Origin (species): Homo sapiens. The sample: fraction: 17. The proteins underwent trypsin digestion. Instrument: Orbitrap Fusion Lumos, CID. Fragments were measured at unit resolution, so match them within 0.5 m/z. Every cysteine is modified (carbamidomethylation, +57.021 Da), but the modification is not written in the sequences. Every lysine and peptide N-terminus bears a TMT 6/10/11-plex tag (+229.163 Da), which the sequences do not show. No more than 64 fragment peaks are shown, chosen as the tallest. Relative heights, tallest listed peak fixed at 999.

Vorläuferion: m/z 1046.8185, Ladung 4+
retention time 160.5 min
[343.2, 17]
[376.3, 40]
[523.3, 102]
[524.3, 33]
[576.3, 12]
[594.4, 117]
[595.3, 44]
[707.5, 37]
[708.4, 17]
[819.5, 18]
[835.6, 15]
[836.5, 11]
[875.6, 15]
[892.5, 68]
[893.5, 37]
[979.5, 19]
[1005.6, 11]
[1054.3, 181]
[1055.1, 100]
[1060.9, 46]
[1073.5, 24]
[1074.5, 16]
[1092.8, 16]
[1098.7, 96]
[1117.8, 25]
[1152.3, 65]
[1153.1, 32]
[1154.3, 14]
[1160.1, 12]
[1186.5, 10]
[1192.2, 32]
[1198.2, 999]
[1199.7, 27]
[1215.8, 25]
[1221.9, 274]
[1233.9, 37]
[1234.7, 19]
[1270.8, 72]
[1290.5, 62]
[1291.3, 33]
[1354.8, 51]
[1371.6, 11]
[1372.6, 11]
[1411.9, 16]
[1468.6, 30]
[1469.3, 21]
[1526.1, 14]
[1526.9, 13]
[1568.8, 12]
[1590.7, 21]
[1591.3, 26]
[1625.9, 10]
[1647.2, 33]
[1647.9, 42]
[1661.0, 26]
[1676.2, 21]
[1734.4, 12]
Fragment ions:
y1 +K: 376.3
y2 +F: 523.3
y3 +A: 594.4
y4 +L: 707.5
y5 +Q: 835.6
y6 +G: 892.5
y7 +I: 1005.6
b14^2+: 1054.3
b16^2+ +PV: 1152.3
b17^2+ +Y: 1233.9
b18^2+ +I: 1290.5
y2 isotope: 524.3
y3 isotope: 595.3
y4 isotope: 708.4
y6 isotope: 893.5
Likeliest peptide: IPYSEPMPLSFEEKPVYIQDLDEIGQLAFK, secure, 99%
Chemical formula: C187[13C]12H306N37[15N]3O55S; Calculated mass: 4183.2412 Da; Precursor mass error: +0.9 ppm; Intensity explained: 27%; Backbone bonds with an ion: 11 of 29; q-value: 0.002; From protein: Activating signal cointegrator 1 complex subunit 3 (ASCC3, Q8N3C0); Location: 443-472; Protein's organism: Homo sapiens; Precursor neutral mass: 4183.245 Da